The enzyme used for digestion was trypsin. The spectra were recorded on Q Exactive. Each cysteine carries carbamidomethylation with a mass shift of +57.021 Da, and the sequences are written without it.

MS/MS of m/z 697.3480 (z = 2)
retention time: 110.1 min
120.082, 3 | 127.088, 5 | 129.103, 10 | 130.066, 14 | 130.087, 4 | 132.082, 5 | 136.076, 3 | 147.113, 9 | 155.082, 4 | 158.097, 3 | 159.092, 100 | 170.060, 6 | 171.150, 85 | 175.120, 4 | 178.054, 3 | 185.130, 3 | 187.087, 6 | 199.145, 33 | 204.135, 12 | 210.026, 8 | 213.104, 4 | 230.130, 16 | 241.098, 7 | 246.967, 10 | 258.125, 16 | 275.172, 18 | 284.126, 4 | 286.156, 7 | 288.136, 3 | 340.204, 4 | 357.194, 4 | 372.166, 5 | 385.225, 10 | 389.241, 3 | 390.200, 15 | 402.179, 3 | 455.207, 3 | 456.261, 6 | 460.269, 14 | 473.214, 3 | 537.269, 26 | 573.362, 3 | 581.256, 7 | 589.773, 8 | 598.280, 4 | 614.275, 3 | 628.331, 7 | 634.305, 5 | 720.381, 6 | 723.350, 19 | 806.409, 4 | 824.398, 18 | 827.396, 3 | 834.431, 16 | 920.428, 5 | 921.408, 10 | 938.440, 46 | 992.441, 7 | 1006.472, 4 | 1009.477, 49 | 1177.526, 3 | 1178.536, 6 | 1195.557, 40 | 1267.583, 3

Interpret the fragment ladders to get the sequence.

The precursor, m/z 697.3480 with charge state 2+, has neutral mass 1392.681 Da.

y ladder, read from the C-terminal end, beginning with water plus a proton (19.018):
y1 147.113: +128.095 = K
y2 204.135: +57.022 = G
y3 275.172: +71.037 = A
y4 390.200: +115.028 = D
y5 537.269: +147.069 = F
y6 723.350: +186.081 = W
y7 824.398: +101.048 = T
y8 938.440: +114.042 = N
y9 1009.477: +71.037 = A
y10 1195.557: +186.080 = W
Intact peptide (MH+) less the final y ion: 198.13 = perhaps V + V

From the N-terminus, the b series, with one proton (1.007) as its origin:
b2 199.145: +198.138 = perhaps V + V
b3 385.225: +186.080 = W
b4 456.261: +71.036 = A

Result: <gap 198.138>WANTWFDAGK, incomplete where a mass is shown.

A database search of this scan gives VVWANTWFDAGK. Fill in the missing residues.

198.138 = VV (calculated 198.137)
Total: 1392.683 Da calculated, 1392.681 Da from the precursor.

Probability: 99%
Annotated peaks:
120.08 → imm. F
129.10 → y_1-H2O
130.09 → y_1-NH3
147.11 → y_1
159.09 → imm. W
171.15 → a_2
199.15 → b_2
204.14 → y_2
230.13 → internal WA-CO
258.13 → internal WA
275.17 → y_3
286.16 → internal VW
288.14 → internal TW
357.19 → internal VWA
372.17 → internal WAN
385.23 → b_3
390.20 → y_4
402.18 → internal NTW
456.26 → b_4
473.21 → internal WANT
537.27 → y_5
589.77 → y_10-NH3++
598.28 → y_10++
723.35 → y_6
824.40 → y_7
920.43 → y_8-H2O
921.41 → y_8-NH3
938.44 → y_8
1009.48 → y_9
1178.54 → y_10-NH3
1195.56 → y_10
Further peaks fit a co-eluting peptide: RFGVPYNPGEANDVALIEK [z=3] - y_3 389.24, b_4 460.27, y_5 573.36, b_6 720.38, b_7 834.43